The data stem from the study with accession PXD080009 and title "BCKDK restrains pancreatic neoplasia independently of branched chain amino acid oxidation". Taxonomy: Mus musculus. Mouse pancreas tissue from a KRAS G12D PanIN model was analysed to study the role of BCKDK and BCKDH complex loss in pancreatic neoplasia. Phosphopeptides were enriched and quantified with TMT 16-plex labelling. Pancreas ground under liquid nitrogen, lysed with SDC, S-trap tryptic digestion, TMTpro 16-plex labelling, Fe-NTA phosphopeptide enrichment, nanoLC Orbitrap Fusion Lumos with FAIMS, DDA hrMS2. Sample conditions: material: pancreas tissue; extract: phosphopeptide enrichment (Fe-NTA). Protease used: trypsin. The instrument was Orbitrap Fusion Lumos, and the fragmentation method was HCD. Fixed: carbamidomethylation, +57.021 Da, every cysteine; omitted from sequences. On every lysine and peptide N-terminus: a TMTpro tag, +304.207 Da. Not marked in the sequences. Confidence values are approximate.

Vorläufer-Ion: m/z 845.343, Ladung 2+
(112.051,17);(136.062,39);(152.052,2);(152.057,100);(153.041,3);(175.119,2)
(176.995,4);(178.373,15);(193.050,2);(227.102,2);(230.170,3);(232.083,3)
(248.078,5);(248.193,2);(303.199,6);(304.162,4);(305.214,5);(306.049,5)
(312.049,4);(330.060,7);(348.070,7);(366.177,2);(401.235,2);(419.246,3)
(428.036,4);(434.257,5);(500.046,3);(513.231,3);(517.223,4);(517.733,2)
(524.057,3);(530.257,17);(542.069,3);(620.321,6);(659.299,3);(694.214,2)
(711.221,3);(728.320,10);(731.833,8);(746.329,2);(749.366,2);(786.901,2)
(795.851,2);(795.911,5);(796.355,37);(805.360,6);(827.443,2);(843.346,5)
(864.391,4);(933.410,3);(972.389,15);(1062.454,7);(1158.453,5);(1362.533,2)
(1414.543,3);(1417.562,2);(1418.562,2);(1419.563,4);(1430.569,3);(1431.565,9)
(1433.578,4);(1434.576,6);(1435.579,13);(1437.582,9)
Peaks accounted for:
y(2): 304.162
y(4): 530.257
y(5): 659.299
b(1): 434.257
b(3): 620.321
b(4): 749.366
b(5): 864.391
y(4)-NH3: 513.231
y(6)-H3PO4: 728.320
y(7)-H3PO4: 843.346
y(8)-H3PO4: 972.389
y(10)-H3PO4: 1158.453
b(6)-H3PO4: 933.410
b(7)-H3PO4: 1062.454
p-H3PO4^2+: 796.355
whole tag: 305.214
Sequences that fit: {"EADEDS[+79.9663]EPERE": 0.99}
Explained intensity: 27%; Cleavages seen: 7 of 10; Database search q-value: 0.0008; Protein: Ubiquitin carboxyl-terminal hydrolase 39 (Usp39, Q3TIX9); Location: 76-86; Precursor neutral mass: 1688.671 Da; Specificity: one end was not made by the enzyme